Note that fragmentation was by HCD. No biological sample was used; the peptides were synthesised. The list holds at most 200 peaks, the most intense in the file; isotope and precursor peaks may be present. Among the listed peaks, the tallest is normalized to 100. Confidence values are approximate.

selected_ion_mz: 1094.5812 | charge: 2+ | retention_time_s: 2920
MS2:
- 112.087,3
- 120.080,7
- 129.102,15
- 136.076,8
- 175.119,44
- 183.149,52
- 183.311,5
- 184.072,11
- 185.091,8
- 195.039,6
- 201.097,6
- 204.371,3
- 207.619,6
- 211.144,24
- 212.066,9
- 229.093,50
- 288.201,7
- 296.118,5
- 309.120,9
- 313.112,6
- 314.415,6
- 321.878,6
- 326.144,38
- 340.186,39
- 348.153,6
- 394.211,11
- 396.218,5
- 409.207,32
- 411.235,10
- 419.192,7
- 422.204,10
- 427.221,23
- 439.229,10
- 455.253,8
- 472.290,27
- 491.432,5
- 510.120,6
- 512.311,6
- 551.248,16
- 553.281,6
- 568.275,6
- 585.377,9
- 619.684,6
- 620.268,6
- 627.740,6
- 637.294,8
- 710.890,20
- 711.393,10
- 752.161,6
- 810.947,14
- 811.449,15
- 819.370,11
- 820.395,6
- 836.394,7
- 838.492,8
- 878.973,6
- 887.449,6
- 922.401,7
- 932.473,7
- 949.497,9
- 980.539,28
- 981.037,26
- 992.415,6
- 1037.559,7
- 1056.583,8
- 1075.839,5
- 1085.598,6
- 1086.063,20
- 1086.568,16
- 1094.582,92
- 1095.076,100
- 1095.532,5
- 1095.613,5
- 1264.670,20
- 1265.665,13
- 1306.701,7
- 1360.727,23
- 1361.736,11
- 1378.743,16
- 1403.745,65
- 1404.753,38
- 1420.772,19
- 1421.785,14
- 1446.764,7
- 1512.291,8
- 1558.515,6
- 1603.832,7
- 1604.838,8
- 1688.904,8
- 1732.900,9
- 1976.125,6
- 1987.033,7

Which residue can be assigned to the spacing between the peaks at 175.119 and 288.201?
The difference is 113.082, which corresponds to leucine or isoleucine (L/I), residue mass 113.084.

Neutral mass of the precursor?
2187.148 Da. Working: subtract the proton mass 1.00728 from the m/z, then multiply by 2.

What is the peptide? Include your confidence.
NNPIESIPSYAFNRIPSLR [99%]

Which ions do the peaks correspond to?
{"112.087": "immonium R-NH3", "120.080": "immonium F", "136.076": "immonium Y", "175.119": "y1+", "183.149": "int. PI-CO", "185.091": "int. PS", "201.097": "a2+", "211.144": "int. PI", "212.066": "b2-NH3+", "229.093": "b2+", "288.201": "y2+", "309.120": "b3-NH3+", "326.144": "b3+", "340.186": "int. PIE", "348.153": "int. PSY", "411.235": "a4+", "419.192": "int. PSYA", "422.204": "b4-NH3+", "427.221": "int. PIES", "439.229": "b4+", "472.290": "y4+", "551.248": "b5-NH3+", "568.275": "b5+", "585.377": "y5+", "637.294": "b6-H2O+", "710.890": "y12++", "711.393": "y12++ isotope", "810.947": "y14++", "811.449": "y14++ isotope", "838.492": "y7-NH3+", "980.539": "y17++", "981.037": "y17++ isotope", "1037.559": "y18++", "1056.583": "y9-NH3+", "1086.063": "precursor-NH3++", "1086.568": "precursor-NH3++ isotope", "1094.582": "precursor++", "1095.076": "precursor++ isotope", "1306.701": "y11-NH3+", "1403.745": "y12-NH3+", "1404.753": "y12-NH3+ isotope", "1420.772": "y12+", "1421.785": "y12+ isotope", "1732.900": "y15-NH3+"}

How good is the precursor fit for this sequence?
Calc. m/z 1094.5791, error +1.9 ppm.

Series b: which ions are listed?
b2, b3, b4 and b5.

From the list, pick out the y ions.
y1, y2, y4, y5, y12, y14, y17 and y18.

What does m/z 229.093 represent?
The ion b2+ gives the peak at m/z 229.093; it corresponds to the first 2 residues (NN), charge 1+.